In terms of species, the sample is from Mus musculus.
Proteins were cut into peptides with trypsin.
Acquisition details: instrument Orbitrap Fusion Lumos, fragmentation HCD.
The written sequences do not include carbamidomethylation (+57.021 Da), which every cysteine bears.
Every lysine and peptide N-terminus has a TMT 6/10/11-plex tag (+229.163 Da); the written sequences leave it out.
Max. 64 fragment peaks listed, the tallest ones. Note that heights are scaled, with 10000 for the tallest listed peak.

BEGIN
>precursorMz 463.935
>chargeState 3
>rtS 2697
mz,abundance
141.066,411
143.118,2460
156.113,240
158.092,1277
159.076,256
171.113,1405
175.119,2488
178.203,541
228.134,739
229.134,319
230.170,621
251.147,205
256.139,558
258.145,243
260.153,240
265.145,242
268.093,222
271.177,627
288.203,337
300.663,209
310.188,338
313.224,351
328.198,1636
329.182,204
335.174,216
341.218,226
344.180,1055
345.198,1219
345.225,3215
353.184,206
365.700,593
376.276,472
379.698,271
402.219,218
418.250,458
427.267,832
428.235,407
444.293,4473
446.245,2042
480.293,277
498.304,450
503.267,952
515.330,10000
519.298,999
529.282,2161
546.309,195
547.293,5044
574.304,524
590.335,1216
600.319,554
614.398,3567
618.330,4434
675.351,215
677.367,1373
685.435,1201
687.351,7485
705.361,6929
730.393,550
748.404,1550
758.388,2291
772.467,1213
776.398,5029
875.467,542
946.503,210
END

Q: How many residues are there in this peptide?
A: The peptide is 12 residues long.

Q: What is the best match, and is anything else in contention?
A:
1. DTTASAVAVGLR (prob. 99%)

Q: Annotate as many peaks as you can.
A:
- y5, 515.33
- b5-H2O, 687.35
- b5, 705.36
- b3, 547.29
- b6, 776.40
- y4, 444.29
- b4, 618.33
- y6, 614.40
- y3, 345.23
- y1, 175.12
- internal AV-CO, 143.12
- b6-H2O, 758.39
- b3-H2O, 529.28
- b2, 446.25
- y3-NH3, 328.20
- a6, 748.40
- internal AV, 171.11
- a5, 677.37
- y1-NH3, 158.09
- b1, 345.20
- a4, 590.34
- y8, 772.47
- y7, 685.44
- a3, 519.30
- y4-NH3, 427.27
- internal AVG, 228.13
- y2-NH3, 271.18
- whole tag, 230.17
- b4-H2O, 600.32
- b7, 875.47
- a2, 418.25
- y5-NH3, 498.30
- internal AS-H2O, 141.07
- b2-H2O, 428.24
- y2, 288.20
- internal AS, 159.08
- internal SAV, 258.15
- internal AVAV, 341.22
- b8, 946.50
- internal ASAV, 329.18